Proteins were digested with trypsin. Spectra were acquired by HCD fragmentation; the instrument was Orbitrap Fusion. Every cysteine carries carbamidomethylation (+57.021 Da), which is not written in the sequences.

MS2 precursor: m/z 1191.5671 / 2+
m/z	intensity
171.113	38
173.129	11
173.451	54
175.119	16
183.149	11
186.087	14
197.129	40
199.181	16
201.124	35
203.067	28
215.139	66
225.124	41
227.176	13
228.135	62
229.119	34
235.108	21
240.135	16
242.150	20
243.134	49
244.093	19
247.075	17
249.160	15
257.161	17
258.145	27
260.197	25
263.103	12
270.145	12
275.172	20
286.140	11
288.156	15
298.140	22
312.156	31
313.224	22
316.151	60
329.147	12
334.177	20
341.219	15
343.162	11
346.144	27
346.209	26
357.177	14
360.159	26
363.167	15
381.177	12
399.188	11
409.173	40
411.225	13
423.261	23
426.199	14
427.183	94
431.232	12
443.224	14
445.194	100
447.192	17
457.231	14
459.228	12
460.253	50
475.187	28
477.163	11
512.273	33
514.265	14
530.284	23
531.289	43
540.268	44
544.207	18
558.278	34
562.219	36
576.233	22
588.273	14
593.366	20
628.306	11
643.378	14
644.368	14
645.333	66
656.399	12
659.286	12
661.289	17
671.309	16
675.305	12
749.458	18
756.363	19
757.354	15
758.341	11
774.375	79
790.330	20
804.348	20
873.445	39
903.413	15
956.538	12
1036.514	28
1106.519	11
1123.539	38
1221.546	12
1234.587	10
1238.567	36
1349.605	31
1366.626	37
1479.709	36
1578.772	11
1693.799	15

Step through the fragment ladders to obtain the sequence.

Given a precursor m/z of 1191.5671 and a charge of 2+, the neutral mass equals 2381.120 Da.

Series: y; read from: C-terminus; start: water plus a proton (19.018):
y2 275.172: +256.154 = perhaps K + Q (order unknown)
y3 346.209: +71.037 = A
y4 460.253: +114.044 = N
y5 531.289: +71.036 = A
y6 645.333: +114.044 = N
y7 774.375: +129.042 = E
y8 873.445: +99.070 = V
y9 1036.514: +163.069 = Y
y10 1123.539: +87.025 = S
y11 1238.567: +115.028 = D
y12 1366.626: +128.059 = Q
y13 1479.709: +113.083 = L/I
y14 1578.772: +99.063 = V
y15 1693.799: +115.027 = D
What is left from the last y ion to MH+: 688.33 = an open gap

b series from the N-terminal end, starting value H+ (1.007):
b2 243.134: +242.127 = perhaps E + L/I, or K + N (order unknown)
b4 445.194: +202.060 = perhaps A + M, or D + S (order unknown)
b5 558.278: +113.084 = L/I
b7 804.348: +246.070 = perhaps D + M (order unknown)
b8 903.413: +99.065 = V

The complement of y 1693.799 lies 131.06 from b 558.278: M

Together the steps give {242.127}{202.060}LMDVLQDSYVENANA{256.154}, with each open stretch written as its mass. Each L may be isoleucine.

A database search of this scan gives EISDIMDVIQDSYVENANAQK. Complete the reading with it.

242.127 Da is EI, whose residues add up to 242.127.
202.060 Da is SD, whose residues add up to 202.059.
256.154 Da is QK, whose residues add up to 256.154.
Peptide mass: 2381.106 Da (calculated).

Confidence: 0.99
Assignments:
m/z 445.194: b4
m/z 427.183: b4-H2O
m/z 774.375: y7
m/z 215.139: a2
m/z 645.333: y6
m/z 316.151: int. ISD
m/z 460.253: y4
m/z 243.134: b2
m/z 540.268: b5-H2O
m/z 531.289: y5
m/z 225.124: b2-H2O
m/z 873.445: y8
m/z 1123.539: y10
m/z 1366.626: y12
m/z 1479.709: y13
m/z 1238.567: y11
m/z 201.124: int. IS
m/z 558.278: b5
m/z 229.119: int. DI
m/z 1349.605: y12-NH3
m/z 312.156: b3-H2O
m/z 1036.514: y9
m/z 203.067: int. SD
m/z 475.187: int. DIMD
m/z 258.145: y2-NH3
m/z 346.144: int. MDV
m/z 346.209: y3
m/z 360.159: int. DIM
m/z 530.284: a5
m/z 298.140: int. ISD-H2O
m/z 804.348: b7
m/z 275.172: y2
m/z 242.150: int. IQ
m/z 756.363: y7-H2O
m/z 244.093: int. QD
m/z 447.192: int. SDIM
m/z 247.075: int. MD
m/z 257.161: y2-H2O
m/z 671.309: b6-H2O
m/z 757.354: y7-NH3
m/z 903.413: b8
m/z 1693.799: y15
m/z 341.219: int. VIQ
m/z 514.265: y5-NH3
m/z 357.177: int. IQD
m/z 186.087: int. NA
m/z 443.224: y4-NH3
m/z 675.305: y12-NH3++
m/z 459.228: int. IMDV
m/z 1221.546: y11-NH3
m/z 628.306: y6-NH3
m/z 1578.772: y14
m/z 343.162: int. VEN
m/z 173.129: int. IS-CO
m/z 1106.519: y10-NH3